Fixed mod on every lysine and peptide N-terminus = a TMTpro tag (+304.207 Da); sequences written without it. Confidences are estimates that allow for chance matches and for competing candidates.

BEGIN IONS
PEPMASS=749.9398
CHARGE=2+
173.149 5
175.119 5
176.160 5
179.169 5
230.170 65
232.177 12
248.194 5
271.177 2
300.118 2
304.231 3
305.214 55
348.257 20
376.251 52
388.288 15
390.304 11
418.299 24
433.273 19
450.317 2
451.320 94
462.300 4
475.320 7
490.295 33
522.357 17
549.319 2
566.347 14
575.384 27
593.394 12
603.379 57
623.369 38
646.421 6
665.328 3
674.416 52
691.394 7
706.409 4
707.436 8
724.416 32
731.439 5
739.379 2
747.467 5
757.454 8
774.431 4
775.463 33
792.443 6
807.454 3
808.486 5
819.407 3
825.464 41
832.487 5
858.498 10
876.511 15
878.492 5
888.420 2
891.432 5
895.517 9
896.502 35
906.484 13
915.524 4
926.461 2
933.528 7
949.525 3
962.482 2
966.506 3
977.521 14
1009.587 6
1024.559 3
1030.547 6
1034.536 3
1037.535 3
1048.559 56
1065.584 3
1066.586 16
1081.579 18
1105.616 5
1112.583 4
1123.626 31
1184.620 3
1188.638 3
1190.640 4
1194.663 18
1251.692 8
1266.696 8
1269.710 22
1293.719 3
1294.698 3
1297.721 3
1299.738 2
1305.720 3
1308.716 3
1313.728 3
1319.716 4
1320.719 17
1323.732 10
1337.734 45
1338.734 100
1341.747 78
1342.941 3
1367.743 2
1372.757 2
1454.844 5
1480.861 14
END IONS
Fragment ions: 451.32 = y1, 566.35 = y2, 623.37 = y3, 724.42 = y4, 825.46 = y5, 896.50 = y6, 1009.59 = y7, 1123.63 = y9, 376.25 = b1, 433.27 = b2, 490.30 = b3, 603.38 = b4, 674.42 = b5, 775.46 = b6, 876.51 = b7, 933.53 = b8, 1048.56 = b9, 549.32 = y2-17, 706.41 = y4-18, 807.45 = y5-18, 878.49 = y6-18, 1105.62 = y9-18, 757.45 = b6-18, 858.50 = b7-18, 915.52 = b8-18, 1030.55 = b9-18, 348.26 = a1, 462.30 = a3, 575.38 = a4, 646.42 = a5, 747.47 = a6, 305.21 = cleaved tag
Candidate sequences:
#1 AGGLATTGDK, 0.99
PTMs: only the fixed ones | Molecular formula: C52[13C]14H113N13[15N]4O21 | Calculated mass: 1497.8648 Da | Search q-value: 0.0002 | Precursor neutral mass: 1497.865 Da | Order not fixed by the main ion series: none

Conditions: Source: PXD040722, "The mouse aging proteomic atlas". The sample material stems from Mus musculus. Sample details: strain: C57BL/6J; genotype: wild type; mixed in run: ages 6, 15, 24 and 30 months. Proteins were proteolysed with trypsin. Instrument for these spectra: Orbitrap Fusion Lumos.